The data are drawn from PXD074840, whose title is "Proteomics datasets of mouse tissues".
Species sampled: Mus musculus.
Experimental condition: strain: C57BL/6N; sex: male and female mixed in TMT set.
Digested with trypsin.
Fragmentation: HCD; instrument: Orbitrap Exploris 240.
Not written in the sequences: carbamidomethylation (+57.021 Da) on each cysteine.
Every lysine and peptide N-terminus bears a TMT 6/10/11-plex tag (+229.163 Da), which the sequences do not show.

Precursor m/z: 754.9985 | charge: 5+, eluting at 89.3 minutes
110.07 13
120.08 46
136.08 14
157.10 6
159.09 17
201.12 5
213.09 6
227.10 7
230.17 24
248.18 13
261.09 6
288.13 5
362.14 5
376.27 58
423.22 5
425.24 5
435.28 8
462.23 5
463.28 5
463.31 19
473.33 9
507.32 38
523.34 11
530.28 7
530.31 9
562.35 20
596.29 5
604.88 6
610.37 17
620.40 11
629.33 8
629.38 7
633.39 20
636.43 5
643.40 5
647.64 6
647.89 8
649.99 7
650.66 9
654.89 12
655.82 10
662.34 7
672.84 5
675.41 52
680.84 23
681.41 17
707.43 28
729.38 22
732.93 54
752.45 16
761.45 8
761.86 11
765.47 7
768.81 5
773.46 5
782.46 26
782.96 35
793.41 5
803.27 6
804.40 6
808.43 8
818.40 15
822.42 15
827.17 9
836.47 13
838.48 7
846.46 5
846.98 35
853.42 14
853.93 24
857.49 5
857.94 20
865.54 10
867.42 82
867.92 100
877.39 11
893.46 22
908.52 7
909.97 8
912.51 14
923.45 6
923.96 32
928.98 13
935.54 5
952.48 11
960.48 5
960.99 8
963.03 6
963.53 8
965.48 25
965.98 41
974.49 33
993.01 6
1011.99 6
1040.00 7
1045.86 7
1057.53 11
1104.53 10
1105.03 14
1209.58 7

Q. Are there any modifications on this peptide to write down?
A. Modifications to report: none.

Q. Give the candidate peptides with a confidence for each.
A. GNEMSEVLRDFPELTMEVDGKVESIMK
Reliability: 99%
Other candidates: nothing close

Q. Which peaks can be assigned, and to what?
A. {"y(1)": 376.27, "y(2)": 507.32, "y(3)": 620.40, "y(4)": 707.43, "y(5)": 836.47, "y(6)": 935.54, "y(8)++": 675.41, "y(9)++": 732.93, "y(10)++": 782.46, "y(11)++": 846.98, "y(12)++": 912.51, "y(13)++": 963.03, "b(3)": 530.28, "b(6)": 877.39, "b(10)++": 680.84, "b(13)++": 867.42, "b(14)++": 923.96, "b(15)++": 974.49, "b(16)++": 1040.00, "b(17)++": 1104.53, "y(10)-H2O++": 773.46, "y(11)-NH3++": 838.48, "b(15)-H2O++": 965.48, "SI internal": 201.12, "PE internal": 227.10, "EM internal": 261.09, "TME internal": 362.14, "DGK internal": 530.31, "VDGK internal": 629.38, "GKVE internal": 643.40, "Imm-F": 120.08, "whole tag": 230.17, "y(10)++ M+1": 782.96, "b(13)++ M+1": 867.92, "y(13)++ M+1": 963.53, "b(15)-H2O++ M+1": 965.98, "b(17)++ M+1": 1105.03}

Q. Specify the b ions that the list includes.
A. b3, b6, b10, b13, b14, b15, b16 and b17.